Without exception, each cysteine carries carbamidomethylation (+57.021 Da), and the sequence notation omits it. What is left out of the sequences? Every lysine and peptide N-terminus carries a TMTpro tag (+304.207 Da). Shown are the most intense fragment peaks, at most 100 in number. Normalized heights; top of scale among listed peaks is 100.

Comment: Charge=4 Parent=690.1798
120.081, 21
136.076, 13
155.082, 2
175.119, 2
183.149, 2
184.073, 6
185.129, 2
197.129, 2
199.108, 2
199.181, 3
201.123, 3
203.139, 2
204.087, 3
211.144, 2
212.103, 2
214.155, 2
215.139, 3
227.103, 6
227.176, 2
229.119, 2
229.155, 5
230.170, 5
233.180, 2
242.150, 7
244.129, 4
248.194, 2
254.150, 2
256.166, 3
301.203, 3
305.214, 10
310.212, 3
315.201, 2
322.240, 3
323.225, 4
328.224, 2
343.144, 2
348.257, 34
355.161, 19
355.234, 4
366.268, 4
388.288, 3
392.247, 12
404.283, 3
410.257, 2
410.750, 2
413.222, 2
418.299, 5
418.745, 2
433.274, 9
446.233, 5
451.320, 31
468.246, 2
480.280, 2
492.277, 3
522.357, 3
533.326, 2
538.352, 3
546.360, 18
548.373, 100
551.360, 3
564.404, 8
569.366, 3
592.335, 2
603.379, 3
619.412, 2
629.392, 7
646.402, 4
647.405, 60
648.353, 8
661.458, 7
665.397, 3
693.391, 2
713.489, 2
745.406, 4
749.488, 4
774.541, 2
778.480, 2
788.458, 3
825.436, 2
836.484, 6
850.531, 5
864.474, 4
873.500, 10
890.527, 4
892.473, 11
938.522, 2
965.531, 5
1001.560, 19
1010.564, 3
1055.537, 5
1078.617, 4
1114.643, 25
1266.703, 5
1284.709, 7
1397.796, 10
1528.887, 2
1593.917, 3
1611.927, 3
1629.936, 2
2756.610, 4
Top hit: QLTPEQLSTLLTLLQLLPK (0.99)
PTMs: only the fixed ones; Chemical formula: C115[13C]14H223N25[15N]4O35; Calculated monoisotopic mass: 2756.6912 Da; Mass error: -0.4 ppm; Cleavages seen: 12 of 18; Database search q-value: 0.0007; From protein: Receptor-type tyrosine-protein phosphatase-like N (Ptprn, Q63259); Location: 354-372; Precursor neutral mass: 2756.690 Da
Fragment annotation: y2 548.373 | b3 647.405 | y1 451.320 | b7 1114.643 | int PEQ 355.161 | b6 1001.560 | b2 546.360 | b10-18 1397.796 | b5 873.500 | cleaved tag 305.214 | b1 433.274 | y3 661.458 | b9-18 1284.709 | b3-18 629.392 | int QL 242.150 | int PE 227.103 | int LLQ 355.234 | b12-18 1611.927 | int LL-28 199.181 | int TLL-18 310.212 | int LT 215.139 | int LS 201.123 | int LP 211.144 | int TP 199.108 | b11 1528.887 | int TLL 328.224 | int LL 227.176 | y4 774.541 | int LP-28 183.149 | b12 1629.936 | int LT-18 197.129 | int PEQL 468.246 | a3 619.412 | int QL-28 214.155

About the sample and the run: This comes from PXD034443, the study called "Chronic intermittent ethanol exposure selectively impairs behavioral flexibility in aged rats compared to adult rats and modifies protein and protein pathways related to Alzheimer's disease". The sample was obtained from Rattus norvegicus. Sample details: material: hippocampus; time: aged (70 weeks old at start); tmt mix: ethanol gavage and water gavage rats; fraction: 4. Enzyme used for proteolysis: trypsin. The mass spectrometer was Q Exactive HF.